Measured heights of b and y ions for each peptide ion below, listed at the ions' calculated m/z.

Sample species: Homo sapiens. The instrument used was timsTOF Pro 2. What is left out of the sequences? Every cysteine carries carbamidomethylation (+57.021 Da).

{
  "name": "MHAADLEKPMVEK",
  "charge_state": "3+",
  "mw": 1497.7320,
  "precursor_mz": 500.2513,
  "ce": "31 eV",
  "mz": [375.224,603.317,340.144,684.353,302.162,768.334,269.107,1088.566,731.412,526.208,896.429,506.264,411.181,639.292],
  "i": [100,97,69,65,60,51,47,38,35,35,35,33,32,16],
  "ion": ["y3","y5","b3","y12^2","y5^2","b7","b2","y9","y6","b5","b8","y4","b4","b6"]
}

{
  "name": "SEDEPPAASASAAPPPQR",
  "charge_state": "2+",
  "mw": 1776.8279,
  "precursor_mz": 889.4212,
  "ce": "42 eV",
  "mz": [594.336,665.373,981.511,655.257,1220.638,332.109,823.442,558.204,497.283,736.410,1184.507,894.479,1123.585,884.363,1052.548,461.151,797.331],
  "i": [100,97,91,89,87,85,82,80,73,71,62,58,54,53,50,39,38],
  "ion": ["y5","y6","y10","b6","y13","b3","y8","b5","y4","y7","b13","y9","y12","b9","y11","b4","b8"]
}

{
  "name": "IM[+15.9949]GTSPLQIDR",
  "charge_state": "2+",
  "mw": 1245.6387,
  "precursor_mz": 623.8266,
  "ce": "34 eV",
  "mz": [986.527,318.148,531.289,741.425,929.505,261.127,828.457,644.373,403.230,1133.562],
  "i": [100,71,66,63,63,56,56,51,36,35],
  "ion": ["y9","b3","y4","y6","y8","b2","y7","y5","y3","y10"]
}

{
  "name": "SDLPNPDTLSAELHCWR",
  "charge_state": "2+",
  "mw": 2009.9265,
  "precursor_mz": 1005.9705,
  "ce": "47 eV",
  "mz": [658.288,413.203,739.326,316.150,361.198,521.229,971.452,840.373,900.414,953.457,1058.484,1171.568],
  "i": [100,82,65,60,42,41,37,33,33,24,18,10],
  "ion": ["y4","b4","b7","b3","y2","y3","y7","b8","y6","b9","y8","y9"]
}

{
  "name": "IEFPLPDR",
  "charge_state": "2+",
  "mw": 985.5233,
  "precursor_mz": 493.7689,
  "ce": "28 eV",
  "mz": [597.336,744.404,243.134,387.199,873.446,500.283,600.339],
  "i": [100,78,65,61,58,35,21],
  "ion": ["y5","y6","b2","y3","y7","y4","b5"]
}

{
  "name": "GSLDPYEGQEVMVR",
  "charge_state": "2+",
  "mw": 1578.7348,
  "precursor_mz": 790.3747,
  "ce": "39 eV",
  "mz": [818.419,947.461,258.145,373.172,405.228,470.225,1207.578,762.330,504.296,1322.604,1110.525,761.397,633.339],
  "i": [100,100,65,65,59,57,55,41,38,38,38,35,27],
  "ion": ["y7","y8","b3","b4","y3","b5","y10","b7","y4","y11","y9","y6","y5"]
}

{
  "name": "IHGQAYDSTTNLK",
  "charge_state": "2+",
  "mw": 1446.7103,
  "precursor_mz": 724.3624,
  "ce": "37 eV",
  "mz": [260.197,475.287,436.230,941.457,1197.575,785.358,507.267,670.331,1140.553,374.240,663.367],
  "i": [100,92,86,72,67,64,57,54,52,47,8],
  "ion": ["y2","y4","b4","y8","y11","b7","b5","b6","y10","y3","y6"]
}

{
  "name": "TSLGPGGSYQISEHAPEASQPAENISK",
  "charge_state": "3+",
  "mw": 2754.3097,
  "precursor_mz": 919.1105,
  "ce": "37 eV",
  "mz": [359.193,1122.032,590.314,635.817,1199.069,758.404,973.495,461.272,999.464],
  "i": [100,61,57,57,57,56,46,38,35],
  "ion": ["b4","y21^2","y5","y12^2","y23^2","y7","y9","y4","b20^2"]
}